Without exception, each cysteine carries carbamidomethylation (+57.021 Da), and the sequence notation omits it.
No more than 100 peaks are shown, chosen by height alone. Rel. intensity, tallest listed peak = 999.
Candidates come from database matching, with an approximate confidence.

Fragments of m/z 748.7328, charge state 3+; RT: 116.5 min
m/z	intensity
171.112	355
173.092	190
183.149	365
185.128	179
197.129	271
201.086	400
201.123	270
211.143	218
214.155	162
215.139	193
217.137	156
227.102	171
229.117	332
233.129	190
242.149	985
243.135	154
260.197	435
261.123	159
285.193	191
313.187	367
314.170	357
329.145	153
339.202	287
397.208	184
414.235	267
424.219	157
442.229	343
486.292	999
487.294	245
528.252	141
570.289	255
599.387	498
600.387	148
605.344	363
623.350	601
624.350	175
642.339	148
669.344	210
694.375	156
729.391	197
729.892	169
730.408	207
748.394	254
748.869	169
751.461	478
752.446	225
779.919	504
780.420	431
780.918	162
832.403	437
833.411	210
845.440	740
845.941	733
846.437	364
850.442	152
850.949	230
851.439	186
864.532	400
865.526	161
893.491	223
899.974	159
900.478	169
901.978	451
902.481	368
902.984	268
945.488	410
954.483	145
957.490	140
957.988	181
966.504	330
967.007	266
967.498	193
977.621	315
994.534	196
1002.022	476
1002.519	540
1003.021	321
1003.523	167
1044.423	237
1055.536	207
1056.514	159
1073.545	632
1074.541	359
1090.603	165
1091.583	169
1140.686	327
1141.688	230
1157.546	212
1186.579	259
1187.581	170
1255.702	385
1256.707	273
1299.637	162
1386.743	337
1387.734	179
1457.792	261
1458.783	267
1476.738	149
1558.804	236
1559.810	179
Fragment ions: 260.197 -> y2 +IK, 486.292 -> y4 +PE, 623.350 -> y5 +H, 864.532 -> y7 +IK, 977.621 -> y8 +L, 1140.686 -> y9 +Y, 1255.702 -> y10 +D, 1386.743 -> y11 +M, 1457.792 -> y12 +A, 729.391 -> y12^2, 1558.804 -> y13 +T, 779.919 -> y13^2, 845.440 -> y14^2 +M, 901.978 -> y15^2 +I, 966.504 -> y16^2 +E, 1002.022 -> y17^2 +A, 242.149 -> b3 +AGI, 313.187 -> b4 +A, 442.229 -> b5 +E, 605.344 -> y5-H2O, 957.490 -> y16-H2O^2, 957.988 -> y16-NH3^2, 424.219 -> b5-H2O, 214.155 -> a3, 285.193 -> a4, 414.235 -> a5, 171.112 -> int. GI, 173.092 -> int. TA, 185.128 -> int. IA, 201.086 -> int. AE, 215.139 -> int. EI-CO, 227.102 -> int. PE, 243.135 -> int. EI, 314.170 -> int. IAE, 487.294 -> y4 M+1, 624.350 -> y5 M+1, 729.892 -> y12^2 M+1, 780.420 -> y13^2 M+1, 780.918 -> y13^2 M+2, 845.941 -> y14^2 M+1, 846.437 -> y14^2 M+2, 902.481 -> y15^2 M+1, 902.984 -> y15^2 M+2, 967.007 -> y16^2 M+1, 1002.519 -> y17^2 M+1, 1003.021 -> y17^2 M+2, 1003.523 -> y17^2 M+3, 1141.688 -> y9 M+1, 1256.707 -> y10 M+1, 1458.783 -> y12 M+1, 1559.810 -> y13 M+1
Candidate sequences:
1) AGIAEIMTAMDYLIKHPEIK | 99%
Modified residues: none
Chemical formula: C101H166N24O29S2
Share of listed intensity explained: 60%
Bond coverage: 14 of 19
Precursor neutral mass: 2243.177 Da
Residues whose order the peaks leave open: A1-I3, I14-K15, P17-E18, I19-K20

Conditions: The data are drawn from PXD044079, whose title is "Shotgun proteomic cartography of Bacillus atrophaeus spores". Sample from Bacillus atrophaeus ATCC 9372. The sample: strain: ATCC 9372; material: spores; extract: SDS-PAGE single band, trypsin digest. Digestion protease: trypsin. Acquisition instrument: Q Exactive HF.